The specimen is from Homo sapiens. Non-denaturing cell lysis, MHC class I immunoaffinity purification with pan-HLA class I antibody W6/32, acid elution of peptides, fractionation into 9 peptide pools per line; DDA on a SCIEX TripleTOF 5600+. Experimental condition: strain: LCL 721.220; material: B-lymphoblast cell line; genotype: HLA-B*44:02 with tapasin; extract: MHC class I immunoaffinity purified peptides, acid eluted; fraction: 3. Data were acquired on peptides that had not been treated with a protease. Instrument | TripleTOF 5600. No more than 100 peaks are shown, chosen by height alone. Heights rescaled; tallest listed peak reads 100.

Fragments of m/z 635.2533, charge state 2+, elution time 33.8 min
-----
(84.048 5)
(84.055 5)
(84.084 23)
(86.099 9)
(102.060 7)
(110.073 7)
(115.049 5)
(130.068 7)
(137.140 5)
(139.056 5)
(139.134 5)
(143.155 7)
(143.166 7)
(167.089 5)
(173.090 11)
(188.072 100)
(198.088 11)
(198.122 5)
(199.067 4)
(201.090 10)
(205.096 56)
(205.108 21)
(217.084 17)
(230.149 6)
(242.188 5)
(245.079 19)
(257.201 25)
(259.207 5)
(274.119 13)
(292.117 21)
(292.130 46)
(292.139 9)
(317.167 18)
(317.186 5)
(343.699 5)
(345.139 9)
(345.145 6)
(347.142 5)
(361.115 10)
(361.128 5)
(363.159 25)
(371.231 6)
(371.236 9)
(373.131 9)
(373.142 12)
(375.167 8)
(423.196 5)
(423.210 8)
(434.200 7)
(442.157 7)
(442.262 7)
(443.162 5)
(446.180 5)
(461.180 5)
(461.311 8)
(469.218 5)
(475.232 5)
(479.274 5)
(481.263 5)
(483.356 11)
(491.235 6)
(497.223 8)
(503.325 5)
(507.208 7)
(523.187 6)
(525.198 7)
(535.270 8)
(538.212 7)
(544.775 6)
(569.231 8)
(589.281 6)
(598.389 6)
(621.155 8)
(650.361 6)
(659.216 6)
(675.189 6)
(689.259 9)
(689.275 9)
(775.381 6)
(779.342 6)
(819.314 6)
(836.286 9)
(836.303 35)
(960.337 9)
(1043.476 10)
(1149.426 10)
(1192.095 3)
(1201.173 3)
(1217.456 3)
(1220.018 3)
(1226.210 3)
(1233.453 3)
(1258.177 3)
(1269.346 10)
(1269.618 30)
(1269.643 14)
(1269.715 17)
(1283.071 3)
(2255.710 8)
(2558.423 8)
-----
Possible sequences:
1. DEQSTQM[Oxidation]AASW - 0.99
Molecular formula: C51H76N14O22S; Calculated mass: 1268.4979 Da; Precursor error: -4.6 ppm; Intensity explained: 24%; Cleavages seen: 7 of 10; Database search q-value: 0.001; Protein match: UBX domain-containing protein 4 (UBXN4, Q92575); Organism: Homo sapiens; Order not shown by the fragments: D1-E2, S4-Q6
Peak annotations: 205.10: y1 | 292.13: y2 | 363.16: y3 | 434.20: y4 | 245.08: b2 | 373.13: b3 | 689.28: b6 | 836.30: b7 | 274.12: y2-H2O | 442.16: b4-H2O | 217.08: a2 | 345.14: a3